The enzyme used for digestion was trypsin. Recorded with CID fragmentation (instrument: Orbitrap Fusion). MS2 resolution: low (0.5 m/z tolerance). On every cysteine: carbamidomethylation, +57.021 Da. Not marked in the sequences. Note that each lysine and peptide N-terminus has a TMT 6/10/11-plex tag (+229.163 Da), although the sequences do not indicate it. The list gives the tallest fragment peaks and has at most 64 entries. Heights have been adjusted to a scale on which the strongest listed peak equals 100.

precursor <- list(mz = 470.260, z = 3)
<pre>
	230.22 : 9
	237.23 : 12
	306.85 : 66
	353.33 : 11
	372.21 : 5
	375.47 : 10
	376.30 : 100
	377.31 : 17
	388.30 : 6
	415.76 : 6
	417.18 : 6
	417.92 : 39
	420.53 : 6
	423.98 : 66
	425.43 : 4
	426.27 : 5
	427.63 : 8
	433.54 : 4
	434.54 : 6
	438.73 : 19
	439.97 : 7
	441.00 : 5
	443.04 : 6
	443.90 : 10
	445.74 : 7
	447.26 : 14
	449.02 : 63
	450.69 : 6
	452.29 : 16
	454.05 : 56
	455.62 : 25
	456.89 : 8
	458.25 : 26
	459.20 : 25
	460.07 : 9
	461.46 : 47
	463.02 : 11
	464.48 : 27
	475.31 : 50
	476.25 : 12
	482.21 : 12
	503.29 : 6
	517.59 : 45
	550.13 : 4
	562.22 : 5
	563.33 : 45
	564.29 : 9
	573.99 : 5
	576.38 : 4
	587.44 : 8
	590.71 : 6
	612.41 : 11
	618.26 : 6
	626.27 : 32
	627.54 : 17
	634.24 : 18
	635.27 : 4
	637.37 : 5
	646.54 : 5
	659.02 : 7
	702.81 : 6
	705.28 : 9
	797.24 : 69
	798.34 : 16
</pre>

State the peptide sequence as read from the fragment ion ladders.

Precursor: m/z 470.260; charge: 3+; neutral mass: 1407.758 Da.

y-ion ladder, read starting at the C-terminus, from H2O plus a proton (19.018):
y1 376.30: +357.28 = K(+229.16)
y2 475.31: +99.01 = V
y3 612.41: +137.10 = H
Last y -> MH+ (whole peptide): 796.36 = a gap (residues unknown)

b-ion series, N-terminus onward, starting at 1.007 (a proton):
b? 563.33: +562.32 = a mass that would fit F + W, or M(+15.99) + W, after taking off the terminal +229.16
b? 634.24: +70.91 = A
b? 797.24: +163.00 = Y
Step from the final b ion to the whole peptide (MH+ - H2O): 593.51 = a gap (residues unknown)

Sequence with mass gaps: {562.32}AYHVK.

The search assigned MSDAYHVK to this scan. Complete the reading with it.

Gap 562.32 -> (+229.16)-MSD (562.262)
Peptide mass: 1407.759 Da (calculated).

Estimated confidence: 0.95
What each peak is: 306.85 [y3++], 376.30 [y1], 377.31 [y1 isotope], 388.30 [y4++], 423.98 [y5++], 458.25 [y2-NH3], 464.48 [parent-H2O+++], 475.31 [y2], 476.25 [y2 isotope], 517.59 [b7++], 563.33 [b3], 564.29 [b3 isotope], 612.41 [y3], 634.24 [b4], 635.27 [b4 isotope], 797.24 [b5], 798.34 [b5 isotope]